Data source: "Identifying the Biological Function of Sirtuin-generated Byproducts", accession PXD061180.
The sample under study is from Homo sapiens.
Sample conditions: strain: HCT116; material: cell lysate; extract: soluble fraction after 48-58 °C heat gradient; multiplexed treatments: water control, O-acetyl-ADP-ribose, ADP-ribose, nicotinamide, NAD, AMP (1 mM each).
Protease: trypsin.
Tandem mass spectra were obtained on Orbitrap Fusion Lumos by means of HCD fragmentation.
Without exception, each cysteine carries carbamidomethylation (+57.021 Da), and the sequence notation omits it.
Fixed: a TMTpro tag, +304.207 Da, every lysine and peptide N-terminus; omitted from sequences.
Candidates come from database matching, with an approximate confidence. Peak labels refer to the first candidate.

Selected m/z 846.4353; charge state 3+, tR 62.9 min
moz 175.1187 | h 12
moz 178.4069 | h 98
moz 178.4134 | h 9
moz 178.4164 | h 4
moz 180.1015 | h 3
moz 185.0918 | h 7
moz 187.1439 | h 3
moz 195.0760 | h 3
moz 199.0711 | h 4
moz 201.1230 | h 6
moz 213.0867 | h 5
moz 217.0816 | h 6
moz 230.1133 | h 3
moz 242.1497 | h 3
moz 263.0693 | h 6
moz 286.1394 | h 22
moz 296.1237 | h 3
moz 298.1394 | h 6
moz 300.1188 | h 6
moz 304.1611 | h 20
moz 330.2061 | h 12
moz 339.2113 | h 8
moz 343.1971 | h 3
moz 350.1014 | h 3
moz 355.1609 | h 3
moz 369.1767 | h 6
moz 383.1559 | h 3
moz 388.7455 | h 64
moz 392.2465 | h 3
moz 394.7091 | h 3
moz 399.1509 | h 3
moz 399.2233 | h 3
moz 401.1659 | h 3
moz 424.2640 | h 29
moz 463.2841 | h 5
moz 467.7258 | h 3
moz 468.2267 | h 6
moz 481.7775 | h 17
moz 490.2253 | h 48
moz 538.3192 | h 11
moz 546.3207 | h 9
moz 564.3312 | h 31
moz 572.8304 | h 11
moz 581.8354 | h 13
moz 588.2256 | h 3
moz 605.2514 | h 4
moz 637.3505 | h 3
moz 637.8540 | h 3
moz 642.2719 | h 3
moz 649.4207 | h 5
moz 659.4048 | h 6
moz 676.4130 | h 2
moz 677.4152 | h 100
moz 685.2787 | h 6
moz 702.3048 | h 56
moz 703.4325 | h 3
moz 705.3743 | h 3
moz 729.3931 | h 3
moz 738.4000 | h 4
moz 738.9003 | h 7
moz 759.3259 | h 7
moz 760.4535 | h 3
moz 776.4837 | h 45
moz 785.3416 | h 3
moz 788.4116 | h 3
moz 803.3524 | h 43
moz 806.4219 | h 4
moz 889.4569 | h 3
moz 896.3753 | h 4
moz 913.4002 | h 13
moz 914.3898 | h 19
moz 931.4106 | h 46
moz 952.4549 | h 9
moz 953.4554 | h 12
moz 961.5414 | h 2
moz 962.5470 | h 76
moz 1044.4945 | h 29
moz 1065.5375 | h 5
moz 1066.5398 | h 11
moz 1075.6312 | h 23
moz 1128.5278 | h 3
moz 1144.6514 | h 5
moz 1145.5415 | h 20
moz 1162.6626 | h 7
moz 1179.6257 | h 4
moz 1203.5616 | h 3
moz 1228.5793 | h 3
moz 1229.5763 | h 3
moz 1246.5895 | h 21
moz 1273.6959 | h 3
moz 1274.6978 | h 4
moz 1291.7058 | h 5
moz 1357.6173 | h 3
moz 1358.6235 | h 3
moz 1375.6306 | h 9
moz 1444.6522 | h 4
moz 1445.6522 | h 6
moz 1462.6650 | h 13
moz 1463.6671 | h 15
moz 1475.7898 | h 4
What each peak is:
m/z 175.1187: y1 +R
m/z 304.1611: y2 +E
m/z 490.2253: y4 +GE
m/z 605.2514: y5 +D
m/z 702.3048: y6 +P
m/z 803.3524: y7 +T
m/z 931.4106: y8 +Q
m/z 1044.4945: y9 +I
m/z 1145.5415: y10 +T
m/z 1246.5895: y11 +T
m/z 1375.6306: y12 +E
m/z 1462.6650: y13 +S
m/z 392.2465: b1 +S
m/z 463.2841: b2 +A
m/z 564.3312: b3 +T
m/z 677.4152: b4 +I
m/z 776.4837: b5 +V
m/z 962.5470: b7 +AD
m/z 1075.6312: b8 +L
m/z 1162.6626: b9 +S
m/z 1291.7058: b10 +E
m/z 588.2256: y5-NH3
m/z 685.2787: y6-NH3
m/z 785.3416: y7-H2O
m/z 913.4002: y8-H2O
m/z 914.3898: y8-NH3
m/z 1228.5793: y11-H2O
m/z 1357.6173: y12-H2O
m/z 1444.6522: y13-H2O
m/z 546.3207: b3-H2O
m/z 659.4048: b4-H2O
m/z 1144.6514: b9-H2O
m/z 1273.6959: b10-H2O
m/z 1475.7898: b12-H2O
m/z 649.4207: a4
m/z 185.0918: internal PD-CO
m/z 199.0711: internal SE-H2O
m/z 201.1230: internal LS
m/z 213.0867: internal PD
m/z 217.0816: internal SE
m/z 230.1133: internal QT
m/z 242.1497: internal IQ
m/z 286.1394: internal VAD
m/z 343.1971: internal TIQ
m/z 399.1509: internal PDGE
m/z 399.2233: internal IVAD
m/z 1229.5763: y11-H2O iso1
m/z 1274.6978: b10-H2O iso1
m/z 1358.6235: y12-H2O iso1
m/z 1445.6522: y13-H2O iso1
m/z 1463.6671: y13 iso1
Best candidate: SATIVADLSETTIQTPDGEER (confidence 0.99)
Molecular formula: C100[13C]7H178N26[15N]2O42
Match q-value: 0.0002
Species: Homo sapiens
Order not fixed by the main ion series: A6-D7, G18-E19